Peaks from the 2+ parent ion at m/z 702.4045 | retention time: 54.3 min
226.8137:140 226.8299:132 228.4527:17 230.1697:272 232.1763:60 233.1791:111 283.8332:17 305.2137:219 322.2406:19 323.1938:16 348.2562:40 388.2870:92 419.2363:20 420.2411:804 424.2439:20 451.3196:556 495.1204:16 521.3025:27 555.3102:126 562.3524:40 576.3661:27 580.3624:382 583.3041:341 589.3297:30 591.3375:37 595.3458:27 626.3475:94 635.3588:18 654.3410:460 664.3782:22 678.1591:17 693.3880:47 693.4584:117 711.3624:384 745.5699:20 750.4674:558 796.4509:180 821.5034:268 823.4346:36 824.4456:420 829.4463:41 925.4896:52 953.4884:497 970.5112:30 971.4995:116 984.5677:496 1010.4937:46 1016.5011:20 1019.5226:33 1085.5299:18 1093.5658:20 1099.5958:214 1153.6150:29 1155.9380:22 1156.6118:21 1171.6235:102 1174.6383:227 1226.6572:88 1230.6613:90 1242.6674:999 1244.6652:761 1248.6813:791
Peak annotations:
- 305.2137: cleaved tag
- 420.2411: b1
- 451.3196: y1
- 555.3102: a2
- 562.3524: y2-H2O
- 580.3624: y2
- 583.3041: b2
- 626.3475: a3
- 654.3410: b3
- 711.3624: b4
- 750.4674: y4
- 796.4509: a5
- 821.5034: y5
- 824.4456: b5
- 925.4896: a6
- 953.4884: b6
- 984.5677: y6
Putative peptide: [TMTpro]-DYAGLEK[TMTpro]
Estimated confidence: 0.99
Runners-up: n/a
PTMs: a TMTpro tag on the N-terminus and a TMTpro tag on K7; Formula: C51[13C]14H104N10[15N]4O19; Calculated monoisotopic mass: 1402.7953 Da; Source protein: Adventurous gliding motility protein U (AZI86_10310, A0A150WSN9); Species: Bdellovibrio bacteriovorus; Observed mass: 1402.794 Da; Residues the ladder does not order: none

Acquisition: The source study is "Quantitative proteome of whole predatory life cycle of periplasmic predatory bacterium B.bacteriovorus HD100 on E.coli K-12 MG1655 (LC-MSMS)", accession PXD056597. Species: Bdellovibrio bacteriovorus HD100. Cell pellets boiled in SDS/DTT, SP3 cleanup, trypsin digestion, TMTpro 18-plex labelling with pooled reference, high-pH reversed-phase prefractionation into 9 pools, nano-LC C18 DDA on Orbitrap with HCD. Protease: trypsin. These spectra were measured on Orbitrap Fusion Lumos.